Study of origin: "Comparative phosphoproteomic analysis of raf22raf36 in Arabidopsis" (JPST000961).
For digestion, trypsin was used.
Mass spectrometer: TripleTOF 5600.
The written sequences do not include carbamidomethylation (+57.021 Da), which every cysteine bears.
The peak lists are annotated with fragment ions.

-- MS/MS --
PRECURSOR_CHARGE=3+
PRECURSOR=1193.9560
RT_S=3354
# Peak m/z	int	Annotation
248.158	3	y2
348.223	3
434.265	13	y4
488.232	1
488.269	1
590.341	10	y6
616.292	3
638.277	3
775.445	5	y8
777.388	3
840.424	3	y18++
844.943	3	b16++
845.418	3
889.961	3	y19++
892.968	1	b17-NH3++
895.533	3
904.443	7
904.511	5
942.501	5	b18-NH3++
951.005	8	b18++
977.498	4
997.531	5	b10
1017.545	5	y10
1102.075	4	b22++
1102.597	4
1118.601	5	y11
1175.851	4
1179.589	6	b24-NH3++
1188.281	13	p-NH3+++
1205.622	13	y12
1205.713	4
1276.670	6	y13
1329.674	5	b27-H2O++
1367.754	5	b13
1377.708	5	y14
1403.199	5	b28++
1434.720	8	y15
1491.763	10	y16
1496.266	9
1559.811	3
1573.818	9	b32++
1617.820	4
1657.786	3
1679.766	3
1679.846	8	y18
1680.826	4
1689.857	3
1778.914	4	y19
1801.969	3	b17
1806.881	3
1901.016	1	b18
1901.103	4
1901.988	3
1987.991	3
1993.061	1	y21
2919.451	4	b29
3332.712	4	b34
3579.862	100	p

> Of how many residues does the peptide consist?
It has 36 residues.

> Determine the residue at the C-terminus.
Lysine, symbol K.

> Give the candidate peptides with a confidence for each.
RDLASLGNGLQELGYTIVSTGGTASTLENAGVSVTK
Chance of being right: 99%